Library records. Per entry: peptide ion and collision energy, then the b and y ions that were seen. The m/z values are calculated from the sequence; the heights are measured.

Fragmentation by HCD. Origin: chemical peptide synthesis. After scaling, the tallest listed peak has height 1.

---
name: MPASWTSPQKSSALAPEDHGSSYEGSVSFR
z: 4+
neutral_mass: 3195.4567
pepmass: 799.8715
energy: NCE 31
mz_values: [827.3606,1175.5327,862.8792,300.1376,998.4557,652.3413,656.7994,966.4494,1041.9718,1118.5112,919.4212,1312.5917,1312.6147,1031.4792,1022.4794,781.3839,175.1190,990.1284,954.9398,1653.7140,875.4123,944.4472,1218.5750,1106.0193,812.7191,714.3129,409.2194,387.1697,937.4387,229.1005,772.3823,841.7297,573.2490,986.4400,1262.0909,1427.6187,761.3287,322.1874,778.8342,737.6819,508.2878]
intensity_values: [1.00,0.47,0.39,0.32,0.29,0.27,0.26,0.24,0.22,0.21,0.21,0.18,0.18,0.18,0.18,0.18,0.17,0.17,0.16,0.14,0.14,0.14,0.14,0.13,0.13,0.13,0.12,0.11,0.11,0.11,0.11,0.09,0.09,0.08,0.05,0.04,0.04,0.04,0.04,0.03,0.03]
label: ["y15++","y11","y16++","b3","y19++","y6","y12++","y27+++","y20++","y10","y17++","y12","y25++","y9","y29+++","y7","y1","y28+++","y18++","y15","y25+++","y8","y23++","y21++","y23+++","y13++","y3","b4","y26+++","b2","b15++","y24+++","b5","b9","y24++","y13","b7","y2","y14++","y21+++","y4"]

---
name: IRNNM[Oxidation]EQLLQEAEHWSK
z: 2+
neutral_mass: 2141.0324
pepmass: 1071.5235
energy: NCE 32
mz_values: [861.9150,420.2242,1585.7639,557.2831,998.4707,954.9547,1128.5830,757.3628,1385.6842,1722.8228,1015.4990,693.3457,1256.6416,686.3256,886.4053,1127.5480,1456.7213,774.3563,728.8643,234.1448,902.4149,1014.4639,147.1128,1240.6321,628.8244,793.3856,645.3137,1368.6907,270.1924,508.2531,564.7952]
intensity_values: [1.00,0.91,0.90,0.77,0.48,0.43,0.41,0.30,0.27,0.26,0.24,0.23,0.22,0.21,0.21,0.20,0.17,0.16,0.16,0.15,0.13,0.13,0.13,0.12,0.12,0.08,0.07,0.07,0.06,0.06,0.05]
label: ["b14++","y3","b13","y4","b16++","b15++","b9","y6","b11","b14","b8","b11++","b10","y5","y7","y9","b12","b6","b12++","y2","b7","y8","y1","y10","b10++","b13++","b5","y11","b2","b8++","b9++"]

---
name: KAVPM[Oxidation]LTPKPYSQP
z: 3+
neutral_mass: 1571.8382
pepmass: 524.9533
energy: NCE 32
mz_values: [116.0706,299.2078,656.3800,379.2175,543.2960,272.1516,757.4277,816.4250,665.3654,396.2605,729.3947,621.8494,200.1394,540.3177,591.2773,719.3723,982.5754,328.6936,515.7820,494.2245,917.4727,244.1292,589.2997,360.1898,198.6339]
intensity_values: [1.00,0.28,0.16,0.15,0.15,0.12,0.10,0.06,0.06,0.05,0.03,0.03,0.03,0.02,0.02,0.02,0.02,0.02,0.02,0.01,0.01,0.01,0.01,0.01,0.01]
label: ["y1","b3","b6","b7++","b5","b5++","b7","y7","b12++","b4","b13++","b11++","b2","b10++","y5","y6","b9","b6++","y9++","y4","y8","y2","y10++","y6++","b4++"]

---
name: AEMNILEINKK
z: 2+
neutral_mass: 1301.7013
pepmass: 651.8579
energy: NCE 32
mz_values: [744.4614,201.0870,631.3774,971.5884,551.8181,857.5455,1102.6289,446.1704,389.2507,502.3347,147.1128,559.2545,486.2979,275.2078,332.1275,616.3394,801.3811,429.2764,914.4652]
intensity_values: [1.00,0.85,0.42,0.39,0.37,0.36,0.30,0.29,0.28,0.28,0.20,0.17,0.13,0.11,0.11,0.08,0.04,0.03,0.02]
label: ["y6","b2","y5","y8","y9++","y7","y9","b4","y3","y4","y1","b5","y8++","y2","b3","y10++","b7","y7++","b8"]

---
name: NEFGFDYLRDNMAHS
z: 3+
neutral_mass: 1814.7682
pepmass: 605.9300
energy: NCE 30
mz_values: [713.3145,786.8486,787.3406,244.0928,243.1088,611.2695,553.7560,684.8037,391.1612,314.1459,595.2511,851.3699,559.2293,106.0499,943.4414,472.2244,415.6823,1221.5317,1106.5048,674.2562,445.1864,830.3574]
intensity_values: [1.00,0.89,0.72,0.61,0.58,0.28,0.24,0.21,0.17,0.10,0.07,0.05,0.05,0.04,0.04,0.04,0.04,0.03,0.03,0.03,0.02,0.02]
label: ["y12++","y13++","b13++","b2","y2","y10++","y9++","y11++","b3","y3","b5","y14++","y5","y1","y8","y8++","y7++","y10","y9","y6","y4","y7"]